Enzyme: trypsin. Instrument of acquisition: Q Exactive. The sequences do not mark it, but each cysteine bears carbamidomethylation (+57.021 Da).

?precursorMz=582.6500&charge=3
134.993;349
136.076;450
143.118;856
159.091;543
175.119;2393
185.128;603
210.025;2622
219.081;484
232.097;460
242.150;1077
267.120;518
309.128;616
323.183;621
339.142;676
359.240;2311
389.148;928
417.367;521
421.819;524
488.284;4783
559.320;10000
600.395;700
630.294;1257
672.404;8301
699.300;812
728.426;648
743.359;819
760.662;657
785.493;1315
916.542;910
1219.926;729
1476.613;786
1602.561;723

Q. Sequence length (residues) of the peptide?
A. It contains 15 residues.

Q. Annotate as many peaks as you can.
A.
y1: 175.12
y3: 359.24
y4: 488.28
y5: 559.32
y6: 672.40
y7: 785.49
b2: 242.15
b5: 630.29
int LA: 185.13
int SM: 219.08
int CID: 389.15

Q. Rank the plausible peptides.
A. IQCIDISMILAEAIR
ID confidence: high

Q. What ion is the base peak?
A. The peak at m/z 559.320 belongs to y5, i.e. the last 5 residues (AEAIR), charge 1+.

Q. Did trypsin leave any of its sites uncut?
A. Missed sites: 0.